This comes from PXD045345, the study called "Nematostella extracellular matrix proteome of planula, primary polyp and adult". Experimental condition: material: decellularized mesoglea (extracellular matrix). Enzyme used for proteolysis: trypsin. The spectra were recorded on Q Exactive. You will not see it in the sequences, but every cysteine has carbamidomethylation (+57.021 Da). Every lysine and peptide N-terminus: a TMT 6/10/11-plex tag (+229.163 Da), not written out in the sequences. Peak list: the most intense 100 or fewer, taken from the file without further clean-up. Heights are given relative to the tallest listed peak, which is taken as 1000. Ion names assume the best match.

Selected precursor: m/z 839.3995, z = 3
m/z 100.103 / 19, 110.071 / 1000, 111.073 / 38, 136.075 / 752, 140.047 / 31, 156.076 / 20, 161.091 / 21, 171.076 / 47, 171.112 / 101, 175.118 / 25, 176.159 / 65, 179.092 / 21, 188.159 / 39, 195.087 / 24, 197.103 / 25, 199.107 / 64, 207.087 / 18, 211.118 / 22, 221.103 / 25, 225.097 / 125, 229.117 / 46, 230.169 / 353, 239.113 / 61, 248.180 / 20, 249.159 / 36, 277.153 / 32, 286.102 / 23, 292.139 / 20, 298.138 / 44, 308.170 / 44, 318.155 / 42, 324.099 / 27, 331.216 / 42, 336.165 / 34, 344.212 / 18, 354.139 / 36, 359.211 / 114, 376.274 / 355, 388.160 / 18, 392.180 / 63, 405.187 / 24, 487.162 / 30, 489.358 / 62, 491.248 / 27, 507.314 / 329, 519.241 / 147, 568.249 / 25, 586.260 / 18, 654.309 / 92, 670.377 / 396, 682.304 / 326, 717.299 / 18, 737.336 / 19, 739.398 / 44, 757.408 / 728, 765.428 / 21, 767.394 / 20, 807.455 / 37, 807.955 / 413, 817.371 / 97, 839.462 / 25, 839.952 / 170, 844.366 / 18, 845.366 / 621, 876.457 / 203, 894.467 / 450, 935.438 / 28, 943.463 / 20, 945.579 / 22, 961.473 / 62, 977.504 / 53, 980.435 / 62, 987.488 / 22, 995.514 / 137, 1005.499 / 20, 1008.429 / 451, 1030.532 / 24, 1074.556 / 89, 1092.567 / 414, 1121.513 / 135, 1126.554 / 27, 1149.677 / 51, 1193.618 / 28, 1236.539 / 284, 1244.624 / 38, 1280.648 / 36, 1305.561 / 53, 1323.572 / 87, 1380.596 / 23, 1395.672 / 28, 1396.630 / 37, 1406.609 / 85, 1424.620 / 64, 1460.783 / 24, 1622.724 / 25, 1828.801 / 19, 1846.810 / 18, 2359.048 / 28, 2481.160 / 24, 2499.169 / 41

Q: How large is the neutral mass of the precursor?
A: Computed: 2515.177 Da. Method: (m/z − 1.00728) × 3.

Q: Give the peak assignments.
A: 376.274 y1 +K | 507.314 y2 +M | 670.377 y3 +Y | 757.408 y4 +S | 894.467 y5 +H | 995.514 y6 +T | 1092.567 y7 +P | 1193.618 y8 +T | 1280.648 y9 +S | 1395.672 y10 +D | 359.211 b1 +E | 519.241 b2 +C | 682.304 b3 +Y | 845.366 b4 +Y | 1008.429 b5 +Y | 1121.513 b6 +L | 1236.539 b7 +D | 1323.572 b8 +S | 1424.620 b9 +T | 1622.724 b11 +PT | 1846.810 b13 +HS | 739.398 y4-H2O | 876.457 y5-H2O | 977.504 y6-H2O | 1074.556 y7-H2O | 1305.561 b8-H2O | 1406.609 b9-H2O | 1828.801 b13-H2O | 331.216 a1 | 491.248 a2 | 654.309 a3 | 817.371 a4 | 980.435 a5 | 1396.630 a9 | 171.112 int. TP-CO | 197.103 int. HS-CO | 199.107 int. TP | 207.087 int. HS-H2O | 211.118 int. TH-CO | 221.103 int. TH-H2O | 225.097 int. HS | 229.117 int. LD | 239.113 int. TH | 249.159 int. YL-CO | 277.153 int. YL | 318.155 int. PTH-H2O | 324.099 int. CY | 336.165 int. PTH | 388.160 int. HSY | 392.180 int. YLD | 487.162 int. CYY | 586.260 int. PTHSY | 717.299 int. PTHSYM | 110.071 imm. H | 136.075 imm. Y | 230.169 intact tag | 111.073 imm. H M+1

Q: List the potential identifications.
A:
1) ECYYYLDSTPTHSYMK (prob. 99%)

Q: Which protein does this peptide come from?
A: Mannosylglycerate hydrolase MGH1-like glycoside hydrolase domain-containing protein (NEMVEDRAFT_v1g199135, A7RM52), residues 218 to 233; it is shared, with other genes numbering 2.

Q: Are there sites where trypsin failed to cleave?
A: Zero missed sites.

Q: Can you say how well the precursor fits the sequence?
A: The theoretical value, m/z 839.4008, yields a relative error of -1.5 ppm.